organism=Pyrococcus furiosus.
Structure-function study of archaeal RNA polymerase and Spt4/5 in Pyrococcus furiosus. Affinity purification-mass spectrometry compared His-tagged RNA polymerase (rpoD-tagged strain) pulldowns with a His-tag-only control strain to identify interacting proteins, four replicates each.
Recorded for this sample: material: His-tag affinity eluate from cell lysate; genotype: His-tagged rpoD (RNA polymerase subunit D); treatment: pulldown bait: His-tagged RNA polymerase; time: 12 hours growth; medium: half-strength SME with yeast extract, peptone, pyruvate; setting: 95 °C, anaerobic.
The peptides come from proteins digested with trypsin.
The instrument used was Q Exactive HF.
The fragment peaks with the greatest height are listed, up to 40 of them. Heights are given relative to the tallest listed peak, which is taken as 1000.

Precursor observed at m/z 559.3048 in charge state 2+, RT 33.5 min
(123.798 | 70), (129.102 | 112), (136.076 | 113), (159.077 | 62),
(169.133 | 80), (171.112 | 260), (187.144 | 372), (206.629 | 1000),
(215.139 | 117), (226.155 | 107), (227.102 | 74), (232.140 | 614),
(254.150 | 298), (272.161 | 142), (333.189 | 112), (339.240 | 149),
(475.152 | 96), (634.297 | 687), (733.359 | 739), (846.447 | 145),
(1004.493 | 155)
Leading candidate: IGTIVTWDGR
Est. probability: 0.99
Formula: C50H80N14O15
Calculated mass: 1116.5928 Da
Mass error: +2.0 ppm
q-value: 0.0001
Protein match: Peptidase M42 (PFDSM3638_07795, A0A5C0XWJ6)
Location: 153-162
Protein's organism: Pyrococcus furiosus
Precursor neutral mass: 1116.595 Da
Residues whose order the peaks leave open: I1-G2, T6-D8, G9-R10
Fragment annotation: [(159.077, "internal GT"), (171.112, "b2"), (187.144, "internal TI-CO"), (215.139, "internal TI"), (232.140, "y2"), (254.150, "b3-H2O"), (272.161, "b3"), (634.297, "y5"), (733.359, "y6"), (846.447, "y7")]